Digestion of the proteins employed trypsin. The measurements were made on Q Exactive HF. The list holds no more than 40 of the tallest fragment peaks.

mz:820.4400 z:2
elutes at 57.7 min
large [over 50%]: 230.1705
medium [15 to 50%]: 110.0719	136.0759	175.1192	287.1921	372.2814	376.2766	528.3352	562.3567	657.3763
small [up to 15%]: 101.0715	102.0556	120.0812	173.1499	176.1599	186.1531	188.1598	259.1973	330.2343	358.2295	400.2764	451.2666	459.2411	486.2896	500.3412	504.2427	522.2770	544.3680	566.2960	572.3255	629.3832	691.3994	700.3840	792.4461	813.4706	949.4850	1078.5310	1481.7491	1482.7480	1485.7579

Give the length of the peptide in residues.
The peptide has 9 residues.

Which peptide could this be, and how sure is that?
(+229.16)-GLQEYEEWK(+229.16)
Confidence: 99%

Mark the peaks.
101.0715 Imm-Q; 102.0556 Imm-E; 136.0759 Imm-Y; 230.1705 intact tag; 259.1973 a1; 287.1921 b1; 372.2814 a2; 376.2766 y1; 400.2764 b2; 500.3412 a3; 528.3352 b3; 562.3567 y2; 629.3832 a4; 657.3763 b4; 691.3994 y3; 949.4850 b6; 1078.5310 b7
Probably co-isolated: (+229.16)-NDLQLQVQSEADSLADAEER, 3+, precursor 820.74. Ions: 175.1192 y1; 459.2411 b2; 504.2427 y4; 572.3255 b3; 700.3840 b4; 813.4706 b5